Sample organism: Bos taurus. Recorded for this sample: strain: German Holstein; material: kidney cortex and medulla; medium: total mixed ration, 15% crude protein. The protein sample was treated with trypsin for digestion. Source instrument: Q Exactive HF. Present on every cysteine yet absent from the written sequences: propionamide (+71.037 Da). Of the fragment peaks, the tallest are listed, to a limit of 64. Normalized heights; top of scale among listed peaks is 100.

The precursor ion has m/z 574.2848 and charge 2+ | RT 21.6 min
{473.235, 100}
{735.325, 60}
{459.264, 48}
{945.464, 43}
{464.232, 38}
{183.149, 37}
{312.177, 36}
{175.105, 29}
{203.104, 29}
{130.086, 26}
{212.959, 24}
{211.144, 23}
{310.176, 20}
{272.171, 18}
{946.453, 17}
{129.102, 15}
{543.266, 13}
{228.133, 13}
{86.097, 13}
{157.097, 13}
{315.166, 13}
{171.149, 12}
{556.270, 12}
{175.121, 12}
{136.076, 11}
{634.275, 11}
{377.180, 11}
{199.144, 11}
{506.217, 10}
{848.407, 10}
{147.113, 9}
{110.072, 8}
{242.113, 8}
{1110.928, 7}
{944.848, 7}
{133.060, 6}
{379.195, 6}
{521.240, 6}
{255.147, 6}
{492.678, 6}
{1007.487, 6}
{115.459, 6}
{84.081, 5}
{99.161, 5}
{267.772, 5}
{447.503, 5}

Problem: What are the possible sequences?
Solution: TTPLTQESDR
P(correct): 99%

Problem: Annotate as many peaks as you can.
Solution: 175.121 [y1]; 377.180 [y3]; 506.217 [y4]; 634.275 [y5]; 735.325 [y6]; 848.407 [y7]; 945.464 [y8]; 473.235 [y8^2]; 203.104 [b2]; 464.232 [y8-18^2]; 175.105 [a2]; 183.149 [int PL-28]; 211.144 [int PL]; 86.097 [imm L/I]